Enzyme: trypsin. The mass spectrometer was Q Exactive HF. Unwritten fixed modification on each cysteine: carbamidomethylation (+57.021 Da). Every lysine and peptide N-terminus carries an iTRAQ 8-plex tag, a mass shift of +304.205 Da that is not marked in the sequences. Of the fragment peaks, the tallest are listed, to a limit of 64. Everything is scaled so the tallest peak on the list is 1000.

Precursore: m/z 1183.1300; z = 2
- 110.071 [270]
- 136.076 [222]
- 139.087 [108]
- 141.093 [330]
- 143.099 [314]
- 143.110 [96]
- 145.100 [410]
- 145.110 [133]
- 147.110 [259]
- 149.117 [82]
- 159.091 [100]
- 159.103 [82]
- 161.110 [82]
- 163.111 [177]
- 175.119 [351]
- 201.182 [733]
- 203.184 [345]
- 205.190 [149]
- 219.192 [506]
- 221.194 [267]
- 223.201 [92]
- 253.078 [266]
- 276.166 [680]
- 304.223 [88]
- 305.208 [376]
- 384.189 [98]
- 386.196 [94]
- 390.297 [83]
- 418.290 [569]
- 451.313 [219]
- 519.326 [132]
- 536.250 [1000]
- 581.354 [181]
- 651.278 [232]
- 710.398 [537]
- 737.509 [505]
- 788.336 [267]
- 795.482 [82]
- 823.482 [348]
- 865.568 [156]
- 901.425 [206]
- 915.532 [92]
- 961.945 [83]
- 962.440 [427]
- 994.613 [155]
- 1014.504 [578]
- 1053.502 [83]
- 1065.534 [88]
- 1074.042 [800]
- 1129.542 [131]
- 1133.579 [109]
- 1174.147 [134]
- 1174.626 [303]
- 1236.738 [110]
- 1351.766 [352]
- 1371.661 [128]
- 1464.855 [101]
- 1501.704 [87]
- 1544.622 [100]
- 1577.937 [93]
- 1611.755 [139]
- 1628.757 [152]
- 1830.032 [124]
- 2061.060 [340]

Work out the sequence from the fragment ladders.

Precursor m/z 1183.1300, charge 2+, neutral mass 2364.245 Da.

Take water plus a proton (19.018) as the start and read the y series from the C-terminus:
y1 175.119: +156.101 = R
y2 276.166: +101.047 = T
y4 536.250: +260.084 = possibly E + M (order not shown)
y5 651.278: +115.028 = D
y6 788.336: +137.058 = H
y7 901.425: +113.089 = L/I
y8 1014.504: +113.079 = L/I
y9 1129.542: +115.038 = D
y11 1371.661: +242.119 = possibly E + L/I, or N + Q (order not shown)
y13 1628.757: +257.096 = possibly C(+57.02) + P, or E + Q (order not shown)
Beyond the last y ion, up to the whole peptide (MH+): 736.50 = K(+304.21) with the terminal +304.21

Reading from the N-terminal end, the b series starts at a proton (1.007):
b1 737.509: +736.502 = K(+304.21) with the terminal +304.21
b2 865.568: +128.059 = Q
b3 994.613: +129.045 = E
b5 1236.738: +242.125 = possibly E + L/I (order not shown)
b6 1351.766: +115.028 = D
b7 1464.855: +113.089 = L/I
b8 1577.937: +113.082 = L/I
b10 1830.032: +252.095 = possibly D + H (order not shown)

From these steps alone: KQE{242.125}DLLHD{260.084}TR. L = Leu or Ile.

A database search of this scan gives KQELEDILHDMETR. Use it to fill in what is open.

242.125: LE, 242.127 by calculation
260.084: ME, 260.083 by calculation
Calculated mass 2364.257 Da; observed 2364.245 Da.

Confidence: 0.99
Peak identities: 110.071 is H immonium | 175.119 is y1 | 276.166 is y2 | 536.250 is y4 | 651.278 is y5 | 737.509 is b1 | 788.336 is y6 | 865.568 is b2 | 901.425 is y7 | 994.613 is b3 | 1014.504 is y8 | 1129.542 is y9 | 1174.626 is p-NH3 2+ | 1236.738 is b5 | 1351.766 is b6 | 1371.661 is y11 | 1464.855 is b7 | 1577.937 is b8 | 1628.757 is y13 | 1830.032 is b10